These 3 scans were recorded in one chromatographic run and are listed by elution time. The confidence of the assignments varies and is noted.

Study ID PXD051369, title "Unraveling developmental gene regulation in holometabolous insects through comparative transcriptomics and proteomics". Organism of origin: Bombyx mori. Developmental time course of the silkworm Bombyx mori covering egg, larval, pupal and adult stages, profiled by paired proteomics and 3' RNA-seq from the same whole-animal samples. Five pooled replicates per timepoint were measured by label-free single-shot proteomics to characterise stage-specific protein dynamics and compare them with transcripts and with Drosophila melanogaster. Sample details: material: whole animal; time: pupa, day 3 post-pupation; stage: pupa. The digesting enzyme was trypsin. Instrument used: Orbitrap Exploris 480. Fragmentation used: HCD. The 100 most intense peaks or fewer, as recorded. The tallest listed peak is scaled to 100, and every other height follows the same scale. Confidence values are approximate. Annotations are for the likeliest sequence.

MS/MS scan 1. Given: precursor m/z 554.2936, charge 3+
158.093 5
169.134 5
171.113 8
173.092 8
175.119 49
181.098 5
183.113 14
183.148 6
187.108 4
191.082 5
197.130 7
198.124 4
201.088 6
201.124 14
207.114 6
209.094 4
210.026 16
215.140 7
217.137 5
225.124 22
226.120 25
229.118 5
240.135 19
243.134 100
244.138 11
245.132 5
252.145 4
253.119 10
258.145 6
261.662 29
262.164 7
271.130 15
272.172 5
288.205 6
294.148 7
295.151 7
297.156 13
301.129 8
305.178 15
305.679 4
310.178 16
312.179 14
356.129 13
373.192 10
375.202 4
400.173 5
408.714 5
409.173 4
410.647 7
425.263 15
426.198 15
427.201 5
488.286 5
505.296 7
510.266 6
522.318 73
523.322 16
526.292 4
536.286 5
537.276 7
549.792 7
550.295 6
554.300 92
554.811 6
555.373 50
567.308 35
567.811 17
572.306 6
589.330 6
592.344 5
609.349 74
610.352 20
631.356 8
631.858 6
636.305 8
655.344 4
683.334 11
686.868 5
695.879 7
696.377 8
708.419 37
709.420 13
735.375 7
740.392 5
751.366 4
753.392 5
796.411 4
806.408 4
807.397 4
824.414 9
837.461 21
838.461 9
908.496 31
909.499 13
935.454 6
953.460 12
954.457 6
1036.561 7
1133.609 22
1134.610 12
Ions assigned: none made
Call: not identified
Observed mass: 1659.859 Da

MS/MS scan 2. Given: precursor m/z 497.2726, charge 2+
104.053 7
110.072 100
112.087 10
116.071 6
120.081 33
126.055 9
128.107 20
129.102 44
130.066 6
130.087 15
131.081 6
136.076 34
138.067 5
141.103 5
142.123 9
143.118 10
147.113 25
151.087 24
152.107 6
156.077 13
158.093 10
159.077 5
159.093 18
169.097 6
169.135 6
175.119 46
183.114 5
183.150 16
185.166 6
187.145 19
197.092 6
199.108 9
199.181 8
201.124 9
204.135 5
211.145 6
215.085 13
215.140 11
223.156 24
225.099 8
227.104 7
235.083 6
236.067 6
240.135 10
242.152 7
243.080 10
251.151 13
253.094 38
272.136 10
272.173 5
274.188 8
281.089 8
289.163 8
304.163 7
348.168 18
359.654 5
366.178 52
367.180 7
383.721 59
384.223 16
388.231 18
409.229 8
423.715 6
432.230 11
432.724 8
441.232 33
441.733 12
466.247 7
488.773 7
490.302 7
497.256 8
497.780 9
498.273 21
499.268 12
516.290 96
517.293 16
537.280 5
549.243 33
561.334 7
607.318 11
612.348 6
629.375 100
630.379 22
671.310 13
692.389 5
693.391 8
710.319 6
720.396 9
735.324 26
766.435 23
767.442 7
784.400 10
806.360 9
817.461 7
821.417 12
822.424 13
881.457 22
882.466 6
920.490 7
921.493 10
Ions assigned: none made
Call: no peptide assigned
Observed mass: 992.531 Da

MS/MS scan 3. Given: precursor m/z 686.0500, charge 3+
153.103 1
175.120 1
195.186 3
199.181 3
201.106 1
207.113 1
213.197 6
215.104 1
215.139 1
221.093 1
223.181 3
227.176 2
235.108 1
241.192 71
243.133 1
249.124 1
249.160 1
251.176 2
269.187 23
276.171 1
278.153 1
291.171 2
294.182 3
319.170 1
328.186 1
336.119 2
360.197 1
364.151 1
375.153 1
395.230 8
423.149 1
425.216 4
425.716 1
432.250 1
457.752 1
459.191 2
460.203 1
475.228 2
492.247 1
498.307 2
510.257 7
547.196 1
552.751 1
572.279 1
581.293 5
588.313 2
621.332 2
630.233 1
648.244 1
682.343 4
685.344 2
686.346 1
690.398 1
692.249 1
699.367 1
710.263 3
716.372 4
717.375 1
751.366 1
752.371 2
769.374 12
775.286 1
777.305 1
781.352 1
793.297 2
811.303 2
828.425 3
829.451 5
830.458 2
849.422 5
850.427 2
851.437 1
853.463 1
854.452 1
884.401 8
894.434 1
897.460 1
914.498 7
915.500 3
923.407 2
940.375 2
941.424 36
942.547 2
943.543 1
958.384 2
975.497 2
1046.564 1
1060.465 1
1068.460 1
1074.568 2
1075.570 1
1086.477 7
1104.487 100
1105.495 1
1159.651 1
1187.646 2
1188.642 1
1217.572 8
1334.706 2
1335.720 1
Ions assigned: none made
Call: no reliable match
Observed mass: 2055.128 Da